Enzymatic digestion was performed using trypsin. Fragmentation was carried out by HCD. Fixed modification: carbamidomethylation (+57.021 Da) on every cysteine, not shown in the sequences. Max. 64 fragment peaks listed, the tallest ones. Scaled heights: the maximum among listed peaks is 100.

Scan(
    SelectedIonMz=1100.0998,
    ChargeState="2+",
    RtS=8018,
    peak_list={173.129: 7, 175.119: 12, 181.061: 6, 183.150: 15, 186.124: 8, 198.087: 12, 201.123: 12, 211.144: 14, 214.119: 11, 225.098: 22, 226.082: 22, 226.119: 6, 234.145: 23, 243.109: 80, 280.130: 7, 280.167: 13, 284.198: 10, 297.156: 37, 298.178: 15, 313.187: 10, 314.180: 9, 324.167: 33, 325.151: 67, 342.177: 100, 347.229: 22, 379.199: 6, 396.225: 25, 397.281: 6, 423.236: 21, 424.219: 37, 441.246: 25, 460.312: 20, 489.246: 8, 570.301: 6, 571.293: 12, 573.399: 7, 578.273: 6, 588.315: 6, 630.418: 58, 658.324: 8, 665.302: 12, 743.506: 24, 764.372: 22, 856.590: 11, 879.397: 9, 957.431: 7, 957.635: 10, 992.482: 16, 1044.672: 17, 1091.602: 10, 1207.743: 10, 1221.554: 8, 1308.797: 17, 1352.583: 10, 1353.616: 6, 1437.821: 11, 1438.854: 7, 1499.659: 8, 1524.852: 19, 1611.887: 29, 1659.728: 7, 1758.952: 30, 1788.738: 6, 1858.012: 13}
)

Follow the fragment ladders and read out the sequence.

Precursor m/z = 1100.0998, charge = 2+, neutral mass = 2198.185 Da.

y-ion series, C-terminus onward, starting at 19.018 (water plus a proton):
y2 234.145: +215.127 = tentatively K + S, order unknown
y3 347.229: +113.084 = L/I
y4 460.312: +113.083 = L/I
y5 573.399: +113.087 = L/I
y6 630.418: +57.019 = G
y7 743.506: +113.088 = L/I
y8 856.590: +113.084 = L/I
y9 957.635: +101.045 = T
y10 1044.672: +87.037 = S
y 1437.821: +393.149 = a gap, left open
y 1524.852: +87.031 = S
y 1611.887: +87.035 = S
y 1758.952: +147.065 = F
y 1858.012: +99.060 = V
From the last y ion up to MH+: 341.18 = a gap, left open

b series read N-terminus first; origin at a proton (1.007):
b2 243.109: +242.102 = tentatively N + Q, order unknown
b3 342.177: +99.068 = V
b4 441.246: +99.069 = V
b5 588.315: +147.069 = F

From these steps alone: [gap 242.102]VVFSS[gap 393.149]STLLGLLL[gap 215.127]. Mass does not tell L from I, so L stands for either.

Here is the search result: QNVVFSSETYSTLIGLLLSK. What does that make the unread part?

242.102: QN, 242.102 by calculation
393.149: ETY, 393.154 by calculation
215.127: SK, 215.127 by calculation
Whole peptide: calculated 2198.183 Da, measured 2198.185.

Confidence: firm, 99%
Ion assignments:
234.145 y2
347.229 y3
460.312 y4
573.399 y5
630.418 y6
743.506 y7
856.590 y8
957.635 y9
1044.672 y10
1437.821 y13
1524.852 y14
1611.887 y15
1758.952 y16
1858.012 y17
243.109 b2
342.177 b3
441.246 b4
588.315 b5
225.098 b2-H2O
226.082 b2-NH3
324.167 b3-H2O
325.151 b3-NH3
423.236 b4-H2O
424.219 b4-NH3
570.301 b5-H2O
571.293 b5-NH3
658.324 b6-NH3
314.180 a3
173.129 internal-LS-CO
186.124 internal-NV-CO
201.123 internal-LS
214.119 internal-NV
284.198 internal-LIG
313.187 internal-NVV
397.281 internal-LIGL